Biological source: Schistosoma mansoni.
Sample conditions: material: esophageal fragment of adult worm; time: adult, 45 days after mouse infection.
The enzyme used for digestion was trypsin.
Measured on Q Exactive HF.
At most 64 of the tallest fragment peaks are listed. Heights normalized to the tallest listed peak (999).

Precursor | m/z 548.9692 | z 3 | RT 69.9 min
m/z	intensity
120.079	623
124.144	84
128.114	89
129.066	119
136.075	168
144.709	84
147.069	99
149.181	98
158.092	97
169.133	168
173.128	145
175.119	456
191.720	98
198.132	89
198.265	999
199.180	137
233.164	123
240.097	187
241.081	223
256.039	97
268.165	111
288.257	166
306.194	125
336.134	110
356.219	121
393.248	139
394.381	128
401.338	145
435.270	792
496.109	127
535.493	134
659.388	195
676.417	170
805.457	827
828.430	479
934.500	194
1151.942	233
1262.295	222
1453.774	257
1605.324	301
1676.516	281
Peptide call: LLEQNLEEQLFLR
Est. probability: 99%
Chemical formula: C74H121N19O23 | Intensity explained: 41% | Bond coverage: 6 of 12 | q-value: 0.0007 | Measured neutral mass: 1643.886 Da | Order taken from the database: L1-E3, Q4-L6, Q9-L10, F11-L12
Explained peaks: 805.457 y6 | 435.270 y3 | 120.079 imm(F) | 175.119 y1 | 1453.774 b12-NH3 | 659.388 y5-NH3 | 934.500 y7 | 676.417 y5 | 199.180 a2 | 356.219 b3 | 158.092 y1-NH3